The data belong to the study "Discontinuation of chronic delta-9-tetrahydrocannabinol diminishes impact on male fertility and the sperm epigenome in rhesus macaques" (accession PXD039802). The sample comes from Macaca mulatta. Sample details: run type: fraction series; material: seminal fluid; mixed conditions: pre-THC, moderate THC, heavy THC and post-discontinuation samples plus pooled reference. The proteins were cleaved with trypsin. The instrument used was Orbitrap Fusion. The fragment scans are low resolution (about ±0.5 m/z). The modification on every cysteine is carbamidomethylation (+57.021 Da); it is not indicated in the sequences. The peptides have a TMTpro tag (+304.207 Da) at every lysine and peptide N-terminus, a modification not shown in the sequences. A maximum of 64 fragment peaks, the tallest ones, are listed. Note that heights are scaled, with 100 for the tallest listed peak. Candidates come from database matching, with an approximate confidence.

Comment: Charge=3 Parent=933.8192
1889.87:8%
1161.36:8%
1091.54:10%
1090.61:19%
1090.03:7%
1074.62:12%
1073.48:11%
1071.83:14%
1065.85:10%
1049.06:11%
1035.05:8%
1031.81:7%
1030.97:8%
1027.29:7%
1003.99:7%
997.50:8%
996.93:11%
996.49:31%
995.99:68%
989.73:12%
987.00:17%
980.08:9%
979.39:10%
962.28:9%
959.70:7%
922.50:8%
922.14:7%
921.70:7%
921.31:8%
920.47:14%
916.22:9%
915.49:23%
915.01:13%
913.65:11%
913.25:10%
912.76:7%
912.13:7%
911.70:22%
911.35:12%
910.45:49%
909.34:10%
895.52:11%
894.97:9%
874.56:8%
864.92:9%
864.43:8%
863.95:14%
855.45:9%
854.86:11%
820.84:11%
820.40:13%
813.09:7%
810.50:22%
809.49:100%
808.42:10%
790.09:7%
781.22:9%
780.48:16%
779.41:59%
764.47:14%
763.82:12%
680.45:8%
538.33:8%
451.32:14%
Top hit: FIDVPTLCEM[Oxidation]LSYTPSSSK
Reliability: 0.99
Calculated mass: 2798.4368 Da; Intensity explained: 51%; Bonds covered: 11 of 18; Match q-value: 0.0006; Protein match: Mannose-6-phosphate isomerase (MPI, G7MYC5); Protein positions: 302-320; Precursor neutral mass: 2798.436 Da; Order not shown by the fragments: F1-D3, T6-L7, C8-M10, P15-S17
Identified fragments:
- y(1), 451.32
- y(2), 538.33
- y(5), 809.49
- y(6), 910.45
- y(7), 1073.48
- y(12) 2+, 855.45
- y(14) 2+, 962.28
- b(3), 680.45
- b(4), 779.41
- b(7), 1090.61
- b(10) 2+, 763.82
- b(11) 2+, 820.40
- b(12) 2+, 863.95
- b(13), 1889.87
- b(14) 2+, 995.99
- b(14)-H2O 2+, 987.00
- b(4) isotope, 780.48
- y(5) isotope, 810.50
- y(6) isotope, 911.35
- b(7) isotope, 1091.54